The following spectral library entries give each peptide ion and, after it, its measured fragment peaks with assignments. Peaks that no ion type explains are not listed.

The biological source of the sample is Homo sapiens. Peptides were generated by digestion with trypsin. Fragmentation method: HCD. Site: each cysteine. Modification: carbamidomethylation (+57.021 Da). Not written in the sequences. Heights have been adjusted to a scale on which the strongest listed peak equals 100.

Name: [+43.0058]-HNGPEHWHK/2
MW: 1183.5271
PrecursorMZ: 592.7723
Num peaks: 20
110.072 100 H immonium
129.103 30 y1-H2O
130.087 12 y1-NH3
147.113 22 y1
153.077 26 a1
159.092 5 W immonium
181.073 51 b1
266.162 11 y2-H2O
278.089 9 b2-NH3
284.173 20 y2
295.116 7 b2
324.145 10 a3
335.111 7 b3-NH3
470.253 9 y3
584.260 27 precursor-NH3++
698.268 7 b6-NH3
833.406 8 y6
890.426 19 y7
986.470 2 y8-H2O
1004.472 23 y8
Estimated confidence: 99%

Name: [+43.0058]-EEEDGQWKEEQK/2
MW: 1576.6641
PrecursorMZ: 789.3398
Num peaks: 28
129.102 47 y1-H2O
130.086 20 y1-NH3
145.061 27 a1
147.113 38 y1
159.092 9 W immonium
173.056 100 b1
257.161 34 y2-H2O
258.145 55 y2-NH3
275.172 29 y2
284.087 10 b2-H2O
301.114 19 int DGQ
302.098 58 b2
356.109 12 int EED-H2O
374.120 12 int EED
386.203 36 y3-H2O
387.187 33 y3-NH3
404.213 26 y3
430.157 12 int EDGQ
431.141 10 b3
515.244 15 y4-H2O
516.759 21 y8++
533.257 41 y4
574.274 12 y9++
661.352 45 y5
847.432 47 y6
1032.512 27 y8
1147.537 23 y9
1276.575 16 y10
Estimated confidence: 99%

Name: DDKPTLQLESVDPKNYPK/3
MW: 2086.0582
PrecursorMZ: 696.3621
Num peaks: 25
101.071 9 Q immonium
102.055 9 E immonium
129.102 100 y1-H2O
130.086 5 y1-NH3
136.076 18 Y immonium
147.113 9 y1
226.155 11 y2-H2O
244.166 16 y2
294.181 4 int PTL-H2O
312.191 3 int PTL
340.196 3 int PKN
373.713 14 y6++
407.231 3 y3
440.251 7 int PTLQ
503.261 10 y4-H2O
521.274 7 y4
553.336 3 int PTLQL
649.373 4 y5
670.343 5 b6
729.398 3 y6-NH3
746.419 31 y6
798.394 6 b7
861.443 4 y7
1047.542 6 y9
1176.572 3 y10
Estimated confidence: 99%